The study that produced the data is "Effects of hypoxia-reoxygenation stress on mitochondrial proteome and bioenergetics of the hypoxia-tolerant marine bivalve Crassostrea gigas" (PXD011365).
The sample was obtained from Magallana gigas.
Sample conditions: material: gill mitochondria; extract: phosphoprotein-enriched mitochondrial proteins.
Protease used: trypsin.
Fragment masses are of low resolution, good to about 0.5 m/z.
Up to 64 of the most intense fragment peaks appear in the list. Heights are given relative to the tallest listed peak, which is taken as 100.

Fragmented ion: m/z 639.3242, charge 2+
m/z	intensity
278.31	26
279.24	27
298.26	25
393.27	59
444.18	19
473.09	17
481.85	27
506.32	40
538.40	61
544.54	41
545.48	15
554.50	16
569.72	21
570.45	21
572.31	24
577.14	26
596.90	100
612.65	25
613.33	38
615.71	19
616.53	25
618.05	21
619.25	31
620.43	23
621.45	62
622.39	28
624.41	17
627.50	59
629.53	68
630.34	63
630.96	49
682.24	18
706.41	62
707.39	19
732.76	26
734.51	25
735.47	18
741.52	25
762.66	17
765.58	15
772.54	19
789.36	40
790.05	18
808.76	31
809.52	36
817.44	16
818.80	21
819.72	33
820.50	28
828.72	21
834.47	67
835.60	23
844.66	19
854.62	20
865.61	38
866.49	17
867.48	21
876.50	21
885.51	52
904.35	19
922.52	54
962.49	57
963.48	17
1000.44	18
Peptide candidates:
1. DSIQQSLLDMK (99%)
Modifications: none; Monoisotopic mass: 1276.6333 Da; Error: +0.4 ppm; Share of listed intensity explained: 34%; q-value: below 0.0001
What each peak is: 278.31 is y2, 298.26 is b3-H2O, 393.27 is y3, 444.18 is b4, 481.85 is y8(2+), 506.32 is y4, 538.40 is y9(2+), 572.31 is b5, 619.25 is y5, 706.41 is y6, 707.39 is y6 13C, 772.54 is b7, 817.44 is y7-NH3, 834.47 is y7, 835.60 is y7 13C, 867.48 is b8-H2O, 885.51 is b8, 962.49 is y8, 963.48 is y8 13C, 1000.44 is b9